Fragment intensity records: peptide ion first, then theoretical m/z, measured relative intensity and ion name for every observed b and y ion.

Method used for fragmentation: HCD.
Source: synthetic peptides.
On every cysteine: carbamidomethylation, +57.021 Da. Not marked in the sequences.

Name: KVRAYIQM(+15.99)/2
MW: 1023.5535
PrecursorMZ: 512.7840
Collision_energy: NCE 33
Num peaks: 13
166.053 879 y1
294.112 170 y2
309.690 100 b5++
366.232 190 b6++
384.272 100 b3
407.196 40 y3
430.261 200 b7++
455.309 80 b4
618.372 539 b5
731.456 999 b6
797.397 110 y6
859.515 749 b7
896.466 120 y7

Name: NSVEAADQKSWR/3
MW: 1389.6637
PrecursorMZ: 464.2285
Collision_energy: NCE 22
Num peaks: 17
202.082 190 b2
301.151 90 b3
352.696 90 y5++
361.198 10 y2
410.209 30 y6++
430.193 10 b4
445.728 110 y7++
448.230 50 y3
481.246 310 y8++
545.767 999 y9++
576.325 20 y4
595.302 909 y10++
638.818 290 y11++
704.384 20 y5
819.411 10 y6
890.448 10 y7
961.485 10 y8

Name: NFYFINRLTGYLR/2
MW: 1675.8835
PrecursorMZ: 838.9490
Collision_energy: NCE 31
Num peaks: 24
175.119 999 y1
262.119 649 b2
288.203 100 y2
425.182 679 b3
439.764 50 y7++
496.785 30 y8++
508.288 160 y4
553.327 20 y9++
572.250 180 b4
609.336 160 y5
613.819 20 b10++
626.862 90 y10++
685.334 30 b5
695.351 30 b11++
708.393 100 y11++
722.420 230 y6
781.928 40 y12++
955.478 100 b7
1068.562 50 b8
1169.610 70 b9
1226.632 80 b10
1252.716 40 y10
1389.695 120 b11
1502.779 240 b12

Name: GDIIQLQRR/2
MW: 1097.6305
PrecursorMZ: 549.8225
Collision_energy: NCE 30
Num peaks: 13
175.119 130 y1
286.140 170 b3
350.714 10 y5++
399.224 40 b4
407.256 50 y6++
459.279 20 y3
463.798 999 y7++
527.282 20 b5
572.363 20 y4
640.366 20 b6
700.421 30 y5
813.505 10 y6
924.526 70 b8

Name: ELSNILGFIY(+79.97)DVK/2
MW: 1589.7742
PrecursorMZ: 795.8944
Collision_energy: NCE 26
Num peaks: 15
147.113 30 y1
246.181 50 y2
330.166 30 b3
444.209 120 b4
557.293 230 b5
604.238 100 y4
670.377 100 b6
674.831 20 y11++
717.322 150 y5
864.390 170 y6
921.412 999 y7
1034.496 829 y8
1147.580 100 y9
1261.623 80 y10
1348.655 140 y11

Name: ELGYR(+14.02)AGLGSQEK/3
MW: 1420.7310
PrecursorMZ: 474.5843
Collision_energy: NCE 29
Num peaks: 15
147.113 40 y1
243.134 20 b2
274.637 10 y5++
276.155 40 y2
331.179 20 y6++
404.214 20 y3
480.267 120 y9++
491.246 60 y4
548.267 380 y5
561.799 100 y10++
590.309 999 y11++
646.852 60 y12++
661.352 70 y6
718.373 60 y7
789.410 30 y8

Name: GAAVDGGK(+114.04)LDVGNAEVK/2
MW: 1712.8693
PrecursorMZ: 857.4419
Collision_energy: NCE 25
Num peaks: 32
147.113 170 y1
200.103 669 b3
246.181 290 y2
299.171 270 b4
375.224 160 y3
414.198 250 b5
446.261 120 y4
528.241 80 b7
560.304 110 y5
617.325 689 y6
622.336 90 y11++
650.846 330 y12++
708.360 629 y13++
716.394 500 y7
757.894 539 y14++
770.379 390 b8
784.389 160 b16++
793.413 480 y15++
828.931 180 y16++
831.421 789 y8
883.463 310 b9
944.505 889 y9
998.490 320 b10
1097.559 350 b11
1154.580 110 b12
1186.643 230 y10
1243.664 320 y11
1268.623 110 b13
1300.686 789 y12
1415.713 999 y13
1468.703 160 b15
1567.771 80 b16